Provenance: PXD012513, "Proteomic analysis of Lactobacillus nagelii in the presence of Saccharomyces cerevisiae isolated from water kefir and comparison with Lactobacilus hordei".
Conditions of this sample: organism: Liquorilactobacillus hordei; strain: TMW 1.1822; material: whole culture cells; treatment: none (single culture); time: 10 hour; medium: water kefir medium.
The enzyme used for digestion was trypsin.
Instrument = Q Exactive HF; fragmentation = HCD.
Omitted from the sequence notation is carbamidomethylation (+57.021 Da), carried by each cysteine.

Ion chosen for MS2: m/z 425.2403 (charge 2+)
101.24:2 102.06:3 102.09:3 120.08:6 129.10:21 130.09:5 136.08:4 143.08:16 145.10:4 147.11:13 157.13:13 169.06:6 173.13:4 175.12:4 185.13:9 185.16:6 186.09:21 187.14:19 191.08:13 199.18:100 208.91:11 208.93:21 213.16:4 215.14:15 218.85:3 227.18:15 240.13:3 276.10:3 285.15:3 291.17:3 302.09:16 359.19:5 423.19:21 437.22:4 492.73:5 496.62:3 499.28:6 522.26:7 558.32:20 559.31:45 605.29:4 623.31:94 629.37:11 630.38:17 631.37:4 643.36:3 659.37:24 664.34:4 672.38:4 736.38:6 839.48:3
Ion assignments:
| m/z | ion |
|---|---|
| 147.11 | y1 |
| 423.19 | y3 |
| 522.26 | y4 |
| 623.31 | y5 |
| 736.38 | y6 |
| 227.18 | b2 |
| 129.10 | y1-H2O |
| 130.09 | y1-NH3 |
| 359.19 | y3-CH4SO |
| 559.31 | y5-CH4SO |
| 605.29 | y5-H2O |
| 199.18 | a2 |
| 187.14 | IT-CO internal |
| 215.14 | IT internal |
| 102.06 | imm. E |
ID: LITVM[Oxidation]EK
ID confidence: very high, 99%
Modifications: oxidation on M5; Precursor error: -2.0 ppm; Share of listed intensity explained: 57%; Backbone bonds with an ion: 5 of 6; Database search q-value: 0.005